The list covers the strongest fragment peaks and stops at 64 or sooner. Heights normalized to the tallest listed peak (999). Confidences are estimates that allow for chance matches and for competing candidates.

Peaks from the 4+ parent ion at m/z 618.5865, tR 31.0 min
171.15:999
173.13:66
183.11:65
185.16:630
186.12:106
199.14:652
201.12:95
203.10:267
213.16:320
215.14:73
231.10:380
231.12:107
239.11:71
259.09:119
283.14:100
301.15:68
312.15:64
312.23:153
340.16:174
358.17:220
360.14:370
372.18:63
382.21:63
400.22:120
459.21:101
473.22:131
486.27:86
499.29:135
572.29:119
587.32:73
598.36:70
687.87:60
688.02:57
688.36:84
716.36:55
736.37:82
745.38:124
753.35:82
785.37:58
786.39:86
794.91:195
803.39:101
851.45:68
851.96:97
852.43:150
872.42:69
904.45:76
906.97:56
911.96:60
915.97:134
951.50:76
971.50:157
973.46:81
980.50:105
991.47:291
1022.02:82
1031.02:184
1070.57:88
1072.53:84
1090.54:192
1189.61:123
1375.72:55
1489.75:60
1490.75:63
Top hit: VVIVTEEIVDGKVVSTSETKHTT (0.99)
Mods: none | Calculated mass: 2470.3166 Da | Precursor error: +0.1 ppm | Explained intensity: 85% | Bonds covered: 18 of 22 | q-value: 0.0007 | Source protein: Keratin, type I cytoskeletal 13 isoform X1 (LOC106587764, A0A1S3PW06) | Location: 467-489 | Organism: Salmo salar | Neutral mass: 2470.317 Da | Stretches of unproven order: G11-K12, H21-T23
Annotation:
171.15:999 <a2>
173.13:66 <internal-VT-CO>
183.11:65 <internal-VT-H2O>
185.16:630 <internal-VI-CO>
186.12:106 <internal-GK>
199.14:652 <b2>
201.12:95 <internal-VT>
203.10:267 <y2-H2O>
213.16:320 <internal-VI>
215.14:73 <unknown>
231.10:380 <internal-TE>
231.12:107 <unknown>
239.11:71 <internal-HT>
259.09:119 <internal-EE>
283.14:100 <unknown>
301.15:68 <internal-DGK>
312.15:64 <unknown>
312.23:153 <b3>
340.16:174 <y3-H2O>
358.17:220 <y3>
360.14:370 <internal-TEE>
372.18:63 <internal-EEI>
382.21:63 <unknown>
400.22:120 <internal-VDGK>
459.21:101 <internal-VTEE>
473.22:131 <internal-TEEI>
486.27:86 <y4>
499.29:135 <unknown>
572.29:119 <unknown>
587.32:73 <y5>
598.36:70 <unknown>
687.87:60 <y13 2+>
688.02:57 <unknown>
688.36:84 <unknown>
716.36:55 <y6>
736.37:82 <y14-H2O 2+>
745.38:124 <y14 2+>
753.35:82 <unknown>
785.37:58 <y7-H2O>
786.39:86 <y15-NH3 2+>
794.91:195 <y15 2+>
803.39:101 <y7>
851.45:68 <y16 2+>
851.96:97 <y16 2+ iso1>
852.43:150 <unknown>
872.42:69 <unknown>
904.45:76 <y8>
906.97:56 <y17-H2O 2+>
911.96:60 <unknown>
915.97:134 <y17 2+>
951.50:76 <unknown>
971.50:157 <y18-H2O 2+>
973.46:81 <y9-H2O>
980.50:105 <y18 2+>
991.47:291 <y9>
1022.02:82 <y19-H2O 2+>
1031.02:184 <y19 2+>
1070.57:88 <unknown>
1072.53:84 <y10-H2O>
1090.54:192 <y10>
1189.61:123 <y11>
1375.72:55 <unknown>
1489.75:60 <y14>
1490.75:63 <y14 iso1>

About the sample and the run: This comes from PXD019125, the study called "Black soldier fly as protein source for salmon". Sample species: Salmo salar. Proteins were proteolysed with trypsin. Instrument used: Q Exactive. Fragmentation used: HCD.